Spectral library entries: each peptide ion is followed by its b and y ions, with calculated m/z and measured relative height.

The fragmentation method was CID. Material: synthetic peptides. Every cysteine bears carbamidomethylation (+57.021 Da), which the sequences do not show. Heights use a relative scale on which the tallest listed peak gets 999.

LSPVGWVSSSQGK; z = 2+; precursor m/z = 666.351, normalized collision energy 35
397.245 Th, 20 <b(4)>
419.225 Th, 10 <y(4)>
454.266 Th, 20 <b(5)>
506.257 Th, 30 <y(5)>
566.293 Th, 999 <y(11)++>
593.289 Th, 80 <y(6)>
609.809 Th, 40 <y(12)++>
640.345 Th, 40 <b(6)>
692.357 Th, 70 <y(7)>
739.414 Th, 50 <b(7)>
826.446 Th, 20 <b(8)>
878.437 Th, 40 <y(8)>
935.458 Th, 100 <y(9)>
1131.579 Th, 40 <y(11)>

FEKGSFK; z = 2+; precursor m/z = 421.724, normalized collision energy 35
147.113 Th, 90 <y(1)>
231.621 Th, 30 <b(4)++>
275.137 Th, 60 <b(5)++>
277.118 Th, 290 <b(2)>
283.668 Th, 70 <y(5)++>
294.181 Th, 50 <y(2)>
348.190 Th, 50 <y(6)++>
381.213 Th, 40 <y(3)>
405.213 Th, 40 <b(3)>
438.235 Th, 430 <y(4)>
462.235 Th, 30 <b(4)>
549.267 Th, 110 <b(5)>
566.330 Th, 999 <y(5)>
695.372 Th, 220 <y(6)>
696.335 Th, 230 <b(6)>

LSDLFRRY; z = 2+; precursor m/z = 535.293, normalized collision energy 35
182.081 Th, 39 <y(1)>
201.123 Th, 39 <b(2)>
316.150 Th, 59 <b(3)>
321.180 Th, 20 <y(4)++>
338.182 Th, 39 <y(2)>
377.722 Th, 999 <y(5)++>
435.235 Th, 137 <y(6)++>
444.756 Th, 235 <b(7)++>
478.751 Th, 59 <y(7)++>
732.404 Th, 59 <b(6)>
888.505 Th, 39 <b(7)>

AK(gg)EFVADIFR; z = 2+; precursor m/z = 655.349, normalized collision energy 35
314.182 Th, 210 <b(2)>
322.187 Th, 130 <y(2)>
435.271 Th, 210 <y(3)>
443.225 Th, 330 <b(3)>
550.298 Th, 190 <y(4)>
590.293 Th, 150 <b(4)>
619.830 Th, 150 <y(9)++>
621.336 Th, 589 <y(5)>
689.362 Th, 280 <b(5)>
720.404 Th, 360 <y(6)>
760.399 Th, 110 <b(6)>
867.472 Th, 579 <y(7)>
875.426 Th, 100 <b(7)>
988.510 Th, 110 <b(8)>
996.515 Th, 999 <y(8)>
1135.578 Th, 60 <b(9)>

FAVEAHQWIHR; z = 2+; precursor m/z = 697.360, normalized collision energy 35
219.113 Th, 80 <b(2)>
312.178 Th, 320 <y(2)>
328.164 Th, 40 <b(6)++>
392.193 Th, 80 <b(7)++>
425.262 Th, 280 <y(3)>
438.733 Th, 200 <y(6)++>
447.224 Th, 120 <b(4)>
474.252 Th, 160 <y(7)++>
485.233 Th, 120 <b(8)++>
518.261 Th, 320 <b(5)>
538.773 Th, 360 <y(8)++>
588.307 Th, 999 <y(9)++>
610.304 Th, 440 <b(10)++>
611.341 Th, 959 <y(4)>
623.826 Th, 320 <y(10)++>
655.320 Th, 480 <b(6)>
739.400 Th, 919 <y(5)>
783.378 Th, 440 <b(7)>
876.459 Th, 959 <y(6)>
947.496 Th, 679 <y(7)>
969.458 Th, 320 <b(8)>
1076.538 Th, 240 <y(8)>
1082.542 Th, 440 <b(9)>
1175.607 Th, 160 <y(9)>
1219.601 Th, 440 <b(10)>
1246.644 Th, 280 <y(10)>

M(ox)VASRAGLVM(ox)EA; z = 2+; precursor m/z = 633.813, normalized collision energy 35
219.098 Th, 100 <y(2)>
247.111 Th, 130 <b(2)>
318.148 Th, 120 <b(3)>
366.133 Th, 500 <y(3)>
401.716 Th, 10 <b(8)++>
405.180 Th, 20 <b(4)>
451.250 Th, 40 <b(9)++>
465.201 Th, 280 <y(4)>
475.242 Th, 40 <y(9)++>
510.761 Th, 50 <y(10)++>
524.768 Th, 420 <b(10)++>
560.295 Th, 30 <y(11)++>
561.281 Th, 200 <b(5)>
578.285 Th, 80 <y(5)>
589.289 Th, 739 <b(11)++>
689.340 Th, 110 <b(7)>
706.344 Th, 130 <y(7)>
802.424 Th, 529 <b(8)>
862.445 Th, 70 <y(8)>
901.492 Th, 999 <b(9)>
949.477 Th, 250 <y(9)>
1020.514 Th, 360 <y(10)>
1048.528 Th, 240 <b(10)>